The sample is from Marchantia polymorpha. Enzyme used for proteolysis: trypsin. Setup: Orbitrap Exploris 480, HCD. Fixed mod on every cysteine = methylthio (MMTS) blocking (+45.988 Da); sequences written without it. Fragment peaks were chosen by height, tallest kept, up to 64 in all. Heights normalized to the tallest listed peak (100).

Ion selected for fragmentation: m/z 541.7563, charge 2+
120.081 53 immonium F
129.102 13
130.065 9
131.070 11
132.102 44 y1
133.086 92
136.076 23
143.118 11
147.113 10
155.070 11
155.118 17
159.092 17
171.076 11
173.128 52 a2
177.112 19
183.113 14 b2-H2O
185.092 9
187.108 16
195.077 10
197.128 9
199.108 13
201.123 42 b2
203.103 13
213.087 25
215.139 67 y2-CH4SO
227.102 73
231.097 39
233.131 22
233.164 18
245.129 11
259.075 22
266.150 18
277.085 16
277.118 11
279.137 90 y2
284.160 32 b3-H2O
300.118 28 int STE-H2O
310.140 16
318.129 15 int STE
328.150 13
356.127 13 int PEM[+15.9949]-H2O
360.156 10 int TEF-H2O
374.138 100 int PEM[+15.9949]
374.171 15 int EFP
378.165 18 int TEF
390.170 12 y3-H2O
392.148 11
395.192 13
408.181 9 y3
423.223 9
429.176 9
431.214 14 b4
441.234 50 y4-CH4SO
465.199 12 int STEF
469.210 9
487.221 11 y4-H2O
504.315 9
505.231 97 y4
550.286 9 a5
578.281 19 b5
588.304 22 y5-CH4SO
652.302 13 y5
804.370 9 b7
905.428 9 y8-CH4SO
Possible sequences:
* LSTEFPEM[+15.9949]L | 0.99
Mods: oxidation on M8
Elemental formula: C48H75N9O17S
Intensity explained: 57%
Backbone bonds with an ion: 6 of 8
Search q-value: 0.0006
Precursor neutral mass: 1081.498 Da